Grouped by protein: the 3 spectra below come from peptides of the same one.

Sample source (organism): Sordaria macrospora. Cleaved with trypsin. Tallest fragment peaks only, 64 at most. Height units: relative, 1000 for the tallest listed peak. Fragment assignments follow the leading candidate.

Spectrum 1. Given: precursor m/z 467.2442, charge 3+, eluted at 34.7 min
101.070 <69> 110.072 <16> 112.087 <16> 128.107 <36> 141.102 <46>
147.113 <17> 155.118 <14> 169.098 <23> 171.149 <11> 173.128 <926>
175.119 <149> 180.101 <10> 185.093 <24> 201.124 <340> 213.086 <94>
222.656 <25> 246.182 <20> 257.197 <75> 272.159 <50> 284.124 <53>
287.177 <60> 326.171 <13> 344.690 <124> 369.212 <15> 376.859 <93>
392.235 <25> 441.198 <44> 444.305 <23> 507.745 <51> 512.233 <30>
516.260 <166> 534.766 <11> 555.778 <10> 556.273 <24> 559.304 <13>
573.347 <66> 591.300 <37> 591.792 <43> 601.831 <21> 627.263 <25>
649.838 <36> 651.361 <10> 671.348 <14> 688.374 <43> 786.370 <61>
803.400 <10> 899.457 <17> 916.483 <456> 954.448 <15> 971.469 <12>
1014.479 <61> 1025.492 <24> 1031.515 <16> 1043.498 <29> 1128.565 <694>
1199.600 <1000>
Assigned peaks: {"y1 +R": 175.119, "y3 +LR": 444.305, "y3++": 222.656, "y4 +E": 573.347, "y4++": 287.177, "y5 +D": 688.374, "y5++": 344.690, "y6 +D": 803.400, "y7 +I": 916.483, "y8 +D": 1031.515, "y8++": 516.260, "y9 +P": 1128.565, "y9+++": 376.859, "y10 +A": 1199.600, "y11++ +V": 649.838, "b2 +TV": 201.124, "b3 +A": 272.159, "b4 +P": 369.212, "y5-NH3": 671.348, "y6-NH3": 786.370, "y7-NH3": 899.457, "y8-NH3": 1014.479, "y8-NH3++": 507.745, "y9-H2O++": 555.778, "y9-NH3++": 556.273, "y10-H2O++": 591.300, "y10-NH3++": 591.792, "a2": 173.128, "internal-AP-CO": 141.102, "internal-AP": 169.098, "internal-PD-CO": 185.093, "internal-PD": 213.086, "internal-APD": 284.124, "internal-PDI": 326.171, "internal-PDID": 441.198, "imm. R-NH3": 112.087}
Top hit: TVAPDIDDELRR (99%)

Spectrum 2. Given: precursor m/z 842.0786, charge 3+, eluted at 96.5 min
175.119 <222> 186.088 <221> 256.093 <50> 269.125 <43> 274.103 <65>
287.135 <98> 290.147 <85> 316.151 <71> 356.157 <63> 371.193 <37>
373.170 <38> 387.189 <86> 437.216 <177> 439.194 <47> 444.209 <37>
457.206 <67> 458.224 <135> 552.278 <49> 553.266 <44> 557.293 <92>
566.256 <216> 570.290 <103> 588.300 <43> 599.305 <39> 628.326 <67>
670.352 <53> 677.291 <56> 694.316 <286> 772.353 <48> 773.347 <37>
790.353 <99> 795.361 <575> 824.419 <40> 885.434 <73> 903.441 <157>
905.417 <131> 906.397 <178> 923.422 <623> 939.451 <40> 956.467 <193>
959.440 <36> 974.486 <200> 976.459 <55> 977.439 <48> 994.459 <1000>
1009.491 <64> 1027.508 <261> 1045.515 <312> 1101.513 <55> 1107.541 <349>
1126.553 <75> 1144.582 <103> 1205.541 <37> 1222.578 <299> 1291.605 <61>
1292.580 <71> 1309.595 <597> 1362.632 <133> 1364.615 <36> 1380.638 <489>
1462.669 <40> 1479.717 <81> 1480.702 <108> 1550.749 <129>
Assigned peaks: {"y1 +R": 175.119, "y2 +D": 290.147, "y3 +F": 437.216, "y4 +E": 566.256, "y5 +Q": 694.316, "y6 +T": 795.361, "y7 +Q": 923.422, "y8 +A": 994.459, "y9 +L": 1107.541, "y10 +D": 1222.578, "y11 +S": 1309.595, "y12 +A": 1380.638, "y13 +V": 1479.717, "y14 +A": 1550.749, "b2 +NA": 186.088, "b3 +T": 287.135, "b6 +STI": 588.300, "b8 +SD": 790.353, "b9 +L": 903.441, "b10 +A": 974.486, "b11 +A": 1045.515, "b12 +V": 1144.582, "y5-NH3": 677.291, "y7-H2O": 905.417, "y7-NH3": 906.397, "y8-H2O": 976.459, "y8-NH3": 977.439, "y10-NH3": 1205.541, "y11-H2O": 1291.605, "y11-NH3": 1292.580, "y12-H2O": 1362.632, "y13-NH3": 1462.669, "b3-H2O": 269.125, "b4-H2O": 356.157, "b5-H2O": 457.206, "b6-H2O": 570.290, "b8-H2O": 772.353, "b9-H2O": 885.434, "b10-H2O": 956.467, "b11-H2O": 1027.508, "internal-ASD-H2O": 256.093, "internal-ASD": 274.103, "internal-ISD": 316.151, "internal-DLAA": 371.193, "internal-VASD": 373.170, "internal-SDLA": 387.189}
Top hit: NATSTISDLAAVASDLAQTQEFDR (99%)

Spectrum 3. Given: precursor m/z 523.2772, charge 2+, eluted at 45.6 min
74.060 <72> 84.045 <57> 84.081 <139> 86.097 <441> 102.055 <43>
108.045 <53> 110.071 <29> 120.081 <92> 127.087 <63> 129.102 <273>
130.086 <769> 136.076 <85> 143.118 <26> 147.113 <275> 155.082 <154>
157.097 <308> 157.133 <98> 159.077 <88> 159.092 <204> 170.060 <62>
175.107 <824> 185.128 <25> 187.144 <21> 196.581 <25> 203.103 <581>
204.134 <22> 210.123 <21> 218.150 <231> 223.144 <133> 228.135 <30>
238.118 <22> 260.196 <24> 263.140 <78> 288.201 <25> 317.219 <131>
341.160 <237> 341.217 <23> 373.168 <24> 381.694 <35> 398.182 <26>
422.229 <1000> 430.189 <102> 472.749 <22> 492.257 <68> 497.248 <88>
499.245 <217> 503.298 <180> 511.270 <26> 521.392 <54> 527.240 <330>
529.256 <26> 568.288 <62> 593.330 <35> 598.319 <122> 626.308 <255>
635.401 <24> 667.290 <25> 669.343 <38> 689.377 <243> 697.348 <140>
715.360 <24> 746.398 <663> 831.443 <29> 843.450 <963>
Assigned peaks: {"y1 +K": 147.113, "y2 +A": 218.150, "y3 +V": 317.219, "y4 +W": 503.298, "y5 +W": 689.377, "y6 +G": 746.398, "y7 +P": 843.450, "y7++": 422.229, "y8++ +T": 472.749, "b2 +TT": 203.103, "y1-H2O": 129.102, "y1-NH3": 130.086, "a1": 74.060, "a2": 175.107, "internal-PG-CO": 127.087, "internal-PG": 155.082, "internal-PGW": 341.160, "internal-WW": 373.168, "internal-GWW": 430.189, "internal-PGWW": 527.240, "internal-GWWV": 529.256, "internal-PGWWV": 626.308, "internal-PGWWVA": 697.348, "imm. K-NH3": 84.081, "imm. W": 159.092}
Top hit: TTPGWWVAK (99%)

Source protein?
CAP-Gly domain-containing protein (SMACR_07211, A0A8S8ZTB6).

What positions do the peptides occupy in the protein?
NATSTISDLAAVASDLAQTQEFDR (1078-1101), TVAPDIDDELRR (1118-1129), TTPGWWVAK (1340-1348).

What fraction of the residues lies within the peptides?
45 of 1435 residues covered (3%).